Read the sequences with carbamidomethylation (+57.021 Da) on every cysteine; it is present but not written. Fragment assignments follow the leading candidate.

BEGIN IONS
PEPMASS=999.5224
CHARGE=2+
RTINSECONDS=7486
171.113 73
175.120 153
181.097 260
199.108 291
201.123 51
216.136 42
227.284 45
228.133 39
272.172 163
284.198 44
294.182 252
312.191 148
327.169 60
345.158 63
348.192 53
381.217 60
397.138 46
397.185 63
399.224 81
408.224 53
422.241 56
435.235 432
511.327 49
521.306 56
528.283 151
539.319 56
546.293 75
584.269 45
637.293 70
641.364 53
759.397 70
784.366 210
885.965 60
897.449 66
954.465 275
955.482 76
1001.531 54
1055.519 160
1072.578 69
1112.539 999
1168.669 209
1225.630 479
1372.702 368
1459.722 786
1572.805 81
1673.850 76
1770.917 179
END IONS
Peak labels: y10 1112.539, y13 1459.722, y11 1225.630, y3 435.235, y12 1372.702, int. PT 199.108, y8 954.465, int. PT-18 181.097, int. PTI-18 294.182, y6 784.366, y16 1770.917, y2 272.172, y9 1055.519, y1 175.120, int. PTI 312.191, y14 1572.805, int. PTIS 399.224, y18-17^2 955.482, y15 1673.850, int. PTISF 546.293, int. LG 171.113, y5 637.293, y7 897.449, y16^2 885.965, b6-18 521.306, b6 539.319, int. ISF 348.192, b5-18 408.224, int. IS 201.123, a6 511.327, b3 228.133
Proposed peptide: AGVPTISFLGTGIFSDYPR (99%)
Mods: none
Molecular formula: C93H140N22O27
Theoretical neutral mass: 1997.0258 Da
Share of listed intensity explained: 84%
From protein: SMF family protein (Pden_3129, A1B6R6)
Organism: Paracoccus denitrificans
Order not fixed by the main ion series: A1-V3, S15-D16

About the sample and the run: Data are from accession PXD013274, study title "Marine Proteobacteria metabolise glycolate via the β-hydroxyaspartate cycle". Taxonomy: Paracoccus denitrificans PD1222. Enzymatic digestion was performed using trypsin. Instrument used: Q Exactive.